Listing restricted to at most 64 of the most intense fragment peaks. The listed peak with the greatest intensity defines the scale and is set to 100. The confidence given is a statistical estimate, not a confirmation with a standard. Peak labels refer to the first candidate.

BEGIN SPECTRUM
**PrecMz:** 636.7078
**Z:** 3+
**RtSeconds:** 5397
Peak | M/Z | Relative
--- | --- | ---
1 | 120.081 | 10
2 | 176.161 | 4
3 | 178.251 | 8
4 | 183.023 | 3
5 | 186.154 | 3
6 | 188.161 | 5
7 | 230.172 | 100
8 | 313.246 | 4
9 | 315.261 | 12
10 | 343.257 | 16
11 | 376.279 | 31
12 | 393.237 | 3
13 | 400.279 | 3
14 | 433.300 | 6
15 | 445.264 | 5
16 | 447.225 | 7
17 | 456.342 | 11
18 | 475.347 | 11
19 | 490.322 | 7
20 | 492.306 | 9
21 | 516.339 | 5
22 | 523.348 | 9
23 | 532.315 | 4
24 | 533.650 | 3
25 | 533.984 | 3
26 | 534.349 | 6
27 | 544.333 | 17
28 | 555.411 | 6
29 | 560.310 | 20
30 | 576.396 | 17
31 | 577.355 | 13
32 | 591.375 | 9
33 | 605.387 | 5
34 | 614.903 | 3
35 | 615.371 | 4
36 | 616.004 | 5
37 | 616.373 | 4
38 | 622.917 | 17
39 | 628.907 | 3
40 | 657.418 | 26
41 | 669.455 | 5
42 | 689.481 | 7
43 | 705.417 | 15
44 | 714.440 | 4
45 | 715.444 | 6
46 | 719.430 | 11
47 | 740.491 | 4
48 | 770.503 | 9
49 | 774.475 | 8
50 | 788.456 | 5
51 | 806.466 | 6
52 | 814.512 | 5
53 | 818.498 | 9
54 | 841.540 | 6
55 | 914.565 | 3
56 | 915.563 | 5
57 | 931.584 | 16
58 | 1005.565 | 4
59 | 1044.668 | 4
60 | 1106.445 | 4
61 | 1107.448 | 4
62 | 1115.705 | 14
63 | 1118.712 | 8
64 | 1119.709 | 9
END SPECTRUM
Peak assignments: Imm-F (120.081), intact tag (230.172), y1 (376.279), b3 (445.264), y2 (490.322), a4 (516.339), b4 (544.333), y3 (577.355), b5 (657.418), y4 (705.417), b6 (770.503), b7 (841.540)
Candidates:
1. [TMT6plex]-AGSVILATGGFQSNK[TMT6plex] (confidence 99%)
Molecular formula: C79[13C]8H144N20[15N]2O25 | Precursor error: +7.0 ppm | Share of listed intensity explained: 40% | Cleavages seen: 9 of 14 | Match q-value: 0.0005 | Source protein: Fumarate reductase/succinate dehydrogenase flavoprotein domain protein (Dhaf_0232, B8G0N1) | Species: Desulfitobacterium hafniense | Residues whose order the peaks leave open: A1-S3, T8-F11
Probable second peptide in the scan: [TMT6plex]-ILVNATGK[TMT6plex], charge 2, m/z 637.42; its peaks: y2 (433.300), b2 (456.342), y3 (534.349), b3 (555.411), y4 (605.387), b4 (669.455), y5 (719.430), b5 (740.491), y6 (818.498), y7 (931.584)

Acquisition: Sample organism: Desulfitobacterium hafniense DCB-2. Digestion enzyme: trypsin. Spectra were recorded on Orbitrap Fusion Lumos using HCD fragmentation.